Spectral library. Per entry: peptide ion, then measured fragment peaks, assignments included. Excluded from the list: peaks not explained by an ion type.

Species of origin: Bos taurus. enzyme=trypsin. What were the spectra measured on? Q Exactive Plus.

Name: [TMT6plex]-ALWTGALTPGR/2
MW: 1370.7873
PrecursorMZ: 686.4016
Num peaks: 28
112.087 7 imm(R-NH3)
155.082 10 PG internal
158.092 12 y1-NH3
159.092 14 imm(W)
175.119 47 y1
215.114 8 y2-NH3
230.113 7 TGA internal
230.170 100 intact tag
273.212 38 a1
301.207 94 b1
312.166 59 y3-NH3
329.193 38 y3
386.295 20 a2
413.215 7 y4-NH3
414.291 57 b2
430.238 8 y4
572.375 10 a3
600.371 20 b3
671.383 21 y7
677.395 12 precursor-H2O^2
701.419 13 b4
758.437 26 b5
772.429 23 y8
829.477 43 b6
942.561 20 b7
958.508 32 y9
1043.607 15 b8
1071.592 22 y10
Probability correct: 99%